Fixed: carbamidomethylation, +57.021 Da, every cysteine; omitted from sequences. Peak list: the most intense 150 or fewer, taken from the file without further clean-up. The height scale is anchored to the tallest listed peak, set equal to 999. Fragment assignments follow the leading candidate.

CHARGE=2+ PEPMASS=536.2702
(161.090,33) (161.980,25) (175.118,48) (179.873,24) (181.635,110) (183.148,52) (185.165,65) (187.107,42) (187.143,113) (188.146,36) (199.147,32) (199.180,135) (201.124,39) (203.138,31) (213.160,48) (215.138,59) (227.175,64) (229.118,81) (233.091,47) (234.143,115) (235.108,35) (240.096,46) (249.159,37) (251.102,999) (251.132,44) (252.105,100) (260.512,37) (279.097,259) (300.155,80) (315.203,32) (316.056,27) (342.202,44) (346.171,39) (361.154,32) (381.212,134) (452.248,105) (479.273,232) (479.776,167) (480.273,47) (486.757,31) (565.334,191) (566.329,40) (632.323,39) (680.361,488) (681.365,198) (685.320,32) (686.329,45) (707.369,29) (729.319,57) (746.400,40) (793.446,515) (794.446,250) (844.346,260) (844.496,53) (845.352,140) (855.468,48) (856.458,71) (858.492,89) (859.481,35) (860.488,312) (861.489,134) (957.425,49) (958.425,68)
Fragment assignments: 201.124 = internal ID-CO, 229.118 = internal ID, 234.143 = y(2), 235.108 = internal FS, 251.102 = a(2), 252.105 = a(2) 13C, 279.097 = b(2), 300.155 = internal DLA, 342.202 = internal IDL, 381.212 = y(3), 452.248 = y(4), 565.334 = y(5), 680.361 = y(6), 681.365 = y(6) 13C, 793.446 = y(7), 794.446 = y(7) 13C
Call: DYIDLAFSK
How sure: 0.99
Theoretical neutral mass: 1070.5284 Da; Precursor mass error: -2.4 ppm; Cleavages seen: 6 of 8; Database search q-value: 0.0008; Protein: DNA topoisomerase 2 (TOP2, P06786); Measured neutral mass: 1070.526 Da

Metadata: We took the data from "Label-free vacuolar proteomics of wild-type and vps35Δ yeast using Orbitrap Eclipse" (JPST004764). Taxonomy: Saccharomyces cerevisiae. Vacuole isolation from stationary-phase cells; digestion with the Preomics iST kit; label-free DDA on an Orbitrap Eclipse with FAIMS (-45/-65 V); Proteome Discoverer search against UniProt yeast, 1% FDR. Sample details: strain: BY4741; material: isolated vacuoles; genotype: wild type; time: stationary phase. The enzyme used for digestion was trypsin. Run on Orbitrap Eclipse, fragmented with HCD.